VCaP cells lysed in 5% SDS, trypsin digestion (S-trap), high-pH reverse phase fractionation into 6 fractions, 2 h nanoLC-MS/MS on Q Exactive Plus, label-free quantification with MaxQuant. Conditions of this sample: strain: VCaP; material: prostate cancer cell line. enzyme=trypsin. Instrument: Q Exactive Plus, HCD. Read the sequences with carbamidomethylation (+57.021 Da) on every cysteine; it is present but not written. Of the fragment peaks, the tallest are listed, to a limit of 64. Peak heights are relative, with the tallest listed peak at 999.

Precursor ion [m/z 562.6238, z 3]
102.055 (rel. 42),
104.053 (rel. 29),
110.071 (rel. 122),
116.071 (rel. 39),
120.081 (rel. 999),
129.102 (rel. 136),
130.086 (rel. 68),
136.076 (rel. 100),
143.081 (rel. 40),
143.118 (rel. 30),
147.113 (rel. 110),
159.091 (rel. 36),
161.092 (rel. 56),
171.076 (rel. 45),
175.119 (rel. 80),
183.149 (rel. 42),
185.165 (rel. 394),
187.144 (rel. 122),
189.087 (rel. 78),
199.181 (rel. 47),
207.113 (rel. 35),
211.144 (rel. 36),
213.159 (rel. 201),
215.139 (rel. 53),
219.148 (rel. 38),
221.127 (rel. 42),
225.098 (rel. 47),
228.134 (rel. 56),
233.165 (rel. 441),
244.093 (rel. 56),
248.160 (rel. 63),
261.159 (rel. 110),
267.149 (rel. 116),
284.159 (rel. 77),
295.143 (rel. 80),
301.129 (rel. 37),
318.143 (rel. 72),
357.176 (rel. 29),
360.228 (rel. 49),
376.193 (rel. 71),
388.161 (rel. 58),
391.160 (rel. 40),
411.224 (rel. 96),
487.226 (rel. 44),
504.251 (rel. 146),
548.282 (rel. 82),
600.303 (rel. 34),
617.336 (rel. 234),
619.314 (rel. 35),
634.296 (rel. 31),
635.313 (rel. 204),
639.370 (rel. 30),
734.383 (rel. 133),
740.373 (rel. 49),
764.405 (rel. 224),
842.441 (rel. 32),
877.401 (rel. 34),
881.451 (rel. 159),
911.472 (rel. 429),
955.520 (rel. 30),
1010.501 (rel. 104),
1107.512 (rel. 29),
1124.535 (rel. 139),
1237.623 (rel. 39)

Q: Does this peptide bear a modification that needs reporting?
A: No, there is none to report.

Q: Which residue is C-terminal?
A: Lysine (K)

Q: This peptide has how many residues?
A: A total of 14 residues.

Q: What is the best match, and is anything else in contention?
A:
  IFSTLNEFVSHYTK, almost certain, 99%

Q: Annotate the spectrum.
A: {"102.055": "imm. E", "110.071": "imm. H", "116.071": "y2-NH3++", "120.081": "imm. F", "129.102": "y1-H2O", "130.086": "y1-NH3", "136.076": "imm. Y", "147.113": "y1", "161.092": "int(ST-CO)", "171.076": "int(ST-H2O)", "187.144": "int(TL-CO)", "189.087": "int(ST)", "215.139": "int(TL)", "225.098": "int(SH)", "228.134": "int(LN)", "233.165": "a2", "244.093": "int(NE)", "248.160": "y2", "261.159": "b2", "301.129": "int(HY)", "357.176": "int(LNE)", "388.161": "int(SHY)", "391.160": "int(NEF)", "411.224": "y3", "487.226": "int(VSHY)", "548.282": "y4", "619.314": "y10++", "635.313": "y5", "734.383": "y6", "881.451": "y7", "1010.501": "y8", "1107.512": "y9-NH3", "1124.535": "y9", "1237.623": "y10"}